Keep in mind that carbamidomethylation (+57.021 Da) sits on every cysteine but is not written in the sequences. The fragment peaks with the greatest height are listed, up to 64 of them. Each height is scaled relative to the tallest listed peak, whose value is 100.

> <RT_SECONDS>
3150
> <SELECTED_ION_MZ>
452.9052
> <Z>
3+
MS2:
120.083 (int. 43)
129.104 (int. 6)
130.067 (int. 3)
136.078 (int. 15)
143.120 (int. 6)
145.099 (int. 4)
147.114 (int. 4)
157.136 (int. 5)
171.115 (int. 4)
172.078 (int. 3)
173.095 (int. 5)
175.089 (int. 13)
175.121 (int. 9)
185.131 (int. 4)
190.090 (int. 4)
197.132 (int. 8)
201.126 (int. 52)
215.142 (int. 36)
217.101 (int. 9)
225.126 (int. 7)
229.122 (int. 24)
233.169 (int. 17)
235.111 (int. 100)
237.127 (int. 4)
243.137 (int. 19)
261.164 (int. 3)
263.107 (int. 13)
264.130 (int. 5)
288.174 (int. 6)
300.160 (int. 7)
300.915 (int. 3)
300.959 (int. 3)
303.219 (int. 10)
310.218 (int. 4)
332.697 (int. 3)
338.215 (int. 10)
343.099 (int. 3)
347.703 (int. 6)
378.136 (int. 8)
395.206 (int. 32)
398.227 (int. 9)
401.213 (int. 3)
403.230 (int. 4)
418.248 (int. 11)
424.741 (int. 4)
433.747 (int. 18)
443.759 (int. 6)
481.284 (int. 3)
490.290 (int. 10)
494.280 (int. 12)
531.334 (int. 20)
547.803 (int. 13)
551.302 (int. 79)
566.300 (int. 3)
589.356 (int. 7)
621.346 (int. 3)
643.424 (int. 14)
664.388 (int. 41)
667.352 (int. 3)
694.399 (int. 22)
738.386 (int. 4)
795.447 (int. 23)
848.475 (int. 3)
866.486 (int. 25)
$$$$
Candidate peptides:
* DFDIATYIDRK - very high, 99%
Modified residues: none
Intensity explained: 54%
Backbone bonds with an ion: 9 of 10
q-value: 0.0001
Observed mass: 1355.694 Da
Order not shown by the fragments: D1-F2
What each peak is: 120.083 -> imm(F), 129.104 -> y1-H2O+, 136.078 -> imm(Y), 145.099 -> internal-AT-CO, 147.114 -> y1+, 157.136 -> internal-IA-CO, 173.095 -> internal-AT, 185.131 -> internal-IA, 201.126 -> internal-DI-CO, 229.122 -> internal-DI, 235.111 -> a2+, 263.107 -> b2+, 300.160 -> internal-DIA, 303.219 -> y2+, 347.703 -> y5++, 378.136 -> b3+, 398.227 -> y6++, 418.248 -> y3+, 424.741 -> y7-H2O++, 433.747 -> y7++, 481.284 -> y8-H2O++, 490.290 -> y8++, 531.334 -> y4+, 547.803 -> y9++, 694.399 -> y5+, 795.447 -> y6+, 848.475 -> y7-H2O+, 866.486 -> y7+

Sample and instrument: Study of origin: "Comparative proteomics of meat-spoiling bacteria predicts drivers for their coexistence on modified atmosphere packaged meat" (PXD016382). Recorded for this sample: material: bacterial cells; medium: meat simulation medium; time: exponential growth phase. Peptides were generated by digestion with trypsin. The mass spectrometer used was Q Exactive HF-X, with HCD as the fragmentation method.